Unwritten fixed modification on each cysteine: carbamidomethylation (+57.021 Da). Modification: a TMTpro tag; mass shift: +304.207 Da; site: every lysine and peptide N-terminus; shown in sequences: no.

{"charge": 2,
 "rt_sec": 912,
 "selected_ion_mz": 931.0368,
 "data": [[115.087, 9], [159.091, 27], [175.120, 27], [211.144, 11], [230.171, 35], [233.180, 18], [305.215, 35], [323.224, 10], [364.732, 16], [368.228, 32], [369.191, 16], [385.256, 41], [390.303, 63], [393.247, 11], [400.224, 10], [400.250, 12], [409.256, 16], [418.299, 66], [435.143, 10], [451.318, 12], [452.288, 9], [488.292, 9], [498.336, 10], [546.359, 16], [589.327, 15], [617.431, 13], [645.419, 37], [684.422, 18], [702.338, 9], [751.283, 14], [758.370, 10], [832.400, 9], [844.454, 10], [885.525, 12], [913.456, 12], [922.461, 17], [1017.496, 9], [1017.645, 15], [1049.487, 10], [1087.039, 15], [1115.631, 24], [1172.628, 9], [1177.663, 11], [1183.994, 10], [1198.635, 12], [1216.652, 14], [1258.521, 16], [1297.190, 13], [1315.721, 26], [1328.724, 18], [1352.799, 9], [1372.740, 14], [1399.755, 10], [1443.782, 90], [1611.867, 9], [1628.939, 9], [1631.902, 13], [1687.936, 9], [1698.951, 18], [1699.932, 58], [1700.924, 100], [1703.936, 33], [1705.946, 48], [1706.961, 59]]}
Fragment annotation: 175.120 y1 | 385.256 y3 | 498.336 y4 | 684.422 y5 | 844.454 y6 | 1216.652 y10 | 1315.721 y11 | 1372.740 y12 | 1443.782 y13 | 418.299 b1 | 546.359 b3 | 645.419 b4 | 1177.663 b9 | 368.228 y3-NH3 | 1198.635 y10-H2O | 390.303 a1 | 617.431 a4 | 159.091 imm W | 305.215 intact tag
Call: LAGVTALSCWLPLR
Confidence: high, 99%
Molecular formula: C79[13C]7H142N20[15N]2O21S; Precursor mass error: -1.4 ppm; Intensity explained: 41%; Cleavages seen: 9 of 13; Organism: Homo sapiens; Order taken from the database: T5-S8, P12-L13

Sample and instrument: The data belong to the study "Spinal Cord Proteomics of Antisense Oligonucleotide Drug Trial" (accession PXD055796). Organism(s): Homo sapiens. Sample details: run type: fraction series; material: spinal cord tissue; extract: high-pH reversed-phase peptide fraction; fraction: 55. Digestion of the proteins employed trypsin. The peptide ions were fragmented by HCD; the mass spectrometer was Orbitrap Astral.